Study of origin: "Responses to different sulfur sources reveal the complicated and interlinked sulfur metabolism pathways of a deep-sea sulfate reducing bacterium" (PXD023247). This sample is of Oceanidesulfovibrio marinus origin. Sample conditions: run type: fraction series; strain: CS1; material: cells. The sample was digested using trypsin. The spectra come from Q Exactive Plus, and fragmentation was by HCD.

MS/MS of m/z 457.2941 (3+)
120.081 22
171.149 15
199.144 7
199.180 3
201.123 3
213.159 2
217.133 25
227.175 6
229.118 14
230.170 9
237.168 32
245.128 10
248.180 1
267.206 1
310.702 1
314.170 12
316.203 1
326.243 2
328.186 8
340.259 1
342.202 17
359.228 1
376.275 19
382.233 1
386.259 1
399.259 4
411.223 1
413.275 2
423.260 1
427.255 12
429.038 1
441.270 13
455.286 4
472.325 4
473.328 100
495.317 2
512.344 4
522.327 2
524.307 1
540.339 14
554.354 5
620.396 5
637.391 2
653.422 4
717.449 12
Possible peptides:
1. VVDLLIPFPK(+229.16) | 0.99
Elemental formula: C65[13C]4H113N12[15N]O15; Calculated mass: 1368.8584 Da; Precursor error: +1.5 ppm; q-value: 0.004; Protein: ATP synthase subunit beta (atpD, A0A6P1ZNR4); Protein positions: 139-148; Taxon: Oceanidesulfovibrio marinus
Matched peaks:
120.081 22 immonium F
171.149 15 a2
199.144 7 b2
199.180 3 int. LL-CO
201.123 3 int. DL-CO
213.159 2 unassigned
217.133 25 int. PF-CO
227.175 6 int. LL
229.118 14 int. DL
230.170 9 cleaved tag
237.168 32 y2++
245.128 10 int. PF
248.180 1 unassigned
267.206 1 unassigned
310.702 1 y3++
314.170 12 b3
316.203 1 unassigned
326.243 2 unassigned
328.186 8 int. VDL
340.259 1 int. LLI
342.202 17 int. DLL
359.228 1 y4++
376.275 19 y1
382.233 1 unassigned
386.259 1 unassigned
399.259 4 a4
411.223 1 unassigned
413.275 2 unassigned
423.260 1 unassigned
427.255 12 b4
429.038 1 unassigned
441.270 13 int. VDLL
455.286 4 int. DLLI
472.325 4 unassigned
473.328 100 y2
495.317 2 unassigned
512.344 4 a5
522.327 2 b5-H2O
524.307 1 unassigned
540.339 14 b5
554.354 5 unassigned
620.396 5 y3
637.391 2 unassigned
653.422 4 b6
717.449 12 y4